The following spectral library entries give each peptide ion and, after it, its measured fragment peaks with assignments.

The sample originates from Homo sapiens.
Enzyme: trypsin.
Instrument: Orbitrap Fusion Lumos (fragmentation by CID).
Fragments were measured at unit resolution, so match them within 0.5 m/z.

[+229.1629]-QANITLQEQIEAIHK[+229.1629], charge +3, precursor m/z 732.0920
* 257.4  16 "y2++"
* 370.5  15
* 376.3  51 "y1"
* 427.0  20
* 429.6  15
* 513.4  100 "y2"
* 514.4  33 "y2 isotope"
* 523.0  15
* 564.3  18 "b8++"
* 564.9  24
* 593.0  25
* 601.4  16
* 602.3  24
* 617.5  15
* 626.5  28 "y3"
* 628.6  17 "b9++"
* 649.6  20
* 656.5  26 "b4"
* 684.9  17 "b10++"
* 685.5  42
* 697.5  30 "y4"
* 700.4  17
* 711.5  15
* 720.5  23
* 757.5  28 "b5"
* 758.5  15 "b5 isotope"
* 826.6  45 "y5"
* 827.6  29 "y5 isotope"
* 863.6  14
* 870.5  39 "b6"
* 871.6  29
* 880.5  25
* 910.6  33
* 919.5  16 "y14++"
* 998.7  28 "b7"
* 999.7  23
* 1075.6  16
* 1127.7  14 "b8"
* 1128.7  15
* 1256.7  14
Reliability: firm, 99%